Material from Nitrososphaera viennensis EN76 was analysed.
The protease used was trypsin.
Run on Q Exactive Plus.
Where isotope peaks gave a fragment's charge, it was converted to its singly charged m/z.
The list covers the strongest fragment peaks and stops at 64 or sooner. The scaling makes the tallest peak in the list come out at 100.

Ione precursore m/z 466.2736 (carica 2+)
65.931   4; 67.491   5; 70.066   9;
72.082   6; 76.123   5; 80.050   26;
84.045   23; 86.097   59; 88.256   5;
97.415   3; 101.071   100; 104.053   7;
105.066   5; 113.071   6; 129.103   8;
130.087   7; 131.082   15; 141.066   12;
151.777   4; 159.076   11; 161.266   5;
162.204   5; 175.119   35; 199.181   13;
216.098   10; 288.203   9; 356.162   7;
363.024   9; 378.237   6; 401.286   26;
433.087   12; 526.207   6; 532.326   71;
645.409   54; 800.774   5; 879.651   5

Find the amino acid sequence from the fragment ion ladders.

Precursor record: m/z 466.2736 | charge 2+ | neutral mass 930.533 Da.

In the y series, reading runs from the C-terminus and begins at water plus a proton (19.018):
y1 175.119: +156.101 = R
y2 288.203: +113.084 = L/I
y3 401.286: +113.083 = L/I
y4 532.326: +131.040 = M
y5 645.409: +113.083 = L/I
Subtract the last y ion from the whole peptide (MH+): 286.13 = a gap that this step does not resolve

The steps fix <286.13>LMLLR, where a mass stands for residues that they leave open. Any L could be I.

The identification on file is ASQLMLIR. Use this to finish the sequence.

The gap of 286.13 is ASQ, calculated 286.128.
Calculated mass 930.532 Da; observed 930.533 Da.

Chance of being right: 99%
Annotated peaks:
175.119  y1
288.203  y2
401.286  y3
532.326  y4
645.409  y5
159.076  b2
141.066  b2-H2O
131.082  a2
216.098  int SQ
84.045  imm. Q-NH3
86.097  imm. L/I
101.071  imm. Q
104.053  imm. M